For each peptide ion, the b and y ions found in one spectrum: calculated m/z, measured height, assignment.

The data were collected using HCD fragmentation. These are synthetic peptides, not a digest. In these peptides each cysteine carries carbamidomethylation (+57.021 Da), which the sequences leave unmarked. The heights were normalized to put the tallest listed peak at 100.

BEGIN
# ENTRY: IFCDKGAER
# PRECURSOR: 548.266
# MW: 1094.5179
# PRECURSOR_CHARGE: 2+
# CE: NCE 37
#M/Z  rel_int  assignment
175.119  31  y1
261.160  14  b2
280.661  4  y5++
304.162  2  y2
338.175  4  y6++
375.199  5  y3
418.190  62  y7++
421.190  3  b3
432.220  51  y4
491.724  80  y8++
560.315  76  y5
675.342  59  y6
835.373  100  y7
982.441  32  y8
END

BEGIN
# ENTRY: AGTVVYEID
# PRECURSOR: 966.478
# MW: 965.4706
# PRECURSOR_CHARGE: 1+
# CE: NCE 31
#M/Z  rel_int  assignment
134.045  9  y1
230.114  32  b3
247.129  41  y2
329.182  100  b4
376.171  4  y3
428.250  48  b5
591.314  12  b6
720.356  24  b7
END

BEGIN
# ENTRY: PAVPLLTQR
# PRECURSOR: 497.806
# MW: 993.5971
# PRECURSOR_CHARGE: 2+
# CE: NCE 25
#M/Z  rel_int  assignment
169.097  42  b2
268.166  38  b3
364.227  12  y6++
404.225  2  y3
413.761  9  y7++
517.309  2  y4
630.393  2  y5
727.446  100  y6
826.515  10  y7
897.552  5  y8
END

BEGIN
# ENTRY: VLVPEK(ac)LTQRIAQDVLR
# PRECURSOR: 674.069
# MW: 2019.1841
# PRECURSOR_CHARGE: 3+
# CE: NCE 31
#M/Z  rel_int  assignment
175.119  2  y1
213.160  22  b2
312.228  1  b3
387.271  4  y3
600.346  3  y10++
656.888  3  y11++
701.394  1  y6
741.941  8  y12++
806.462  8  y13++
854.989  100  y14++
904.523  19  y15++
961.065  2  y16++
END